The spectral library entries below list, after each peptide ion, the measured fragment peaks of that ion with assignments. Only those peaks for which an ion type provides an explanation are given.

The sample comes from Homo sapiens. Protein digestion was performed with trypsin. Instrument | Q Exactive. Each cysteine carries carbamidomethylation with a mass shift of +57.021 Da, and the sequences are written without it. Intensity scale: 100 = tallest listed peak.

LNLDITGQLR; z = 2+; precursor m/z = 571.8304
101.072 3 immonium Q
175.119 17 y1
200.139 27 a2
211.108 25 b2-NH3
228.134 100 b2
271.177 5 y2-NH3
287.136 4 TGQ internal
341.217 7 b3
343.162 9 NLD internal
439.219 14 b4-NH3
456.247 13 b4
473.283 32 y4
557.305 5 y5-NH3
574.331 84 y5
687.415 72 y6
784.426 4 y7-H2O
802.441 95 y7
915.525 79 y8
1012.538 6 y9-NH3
1029.566 21 y9
Posterior probability: 0.99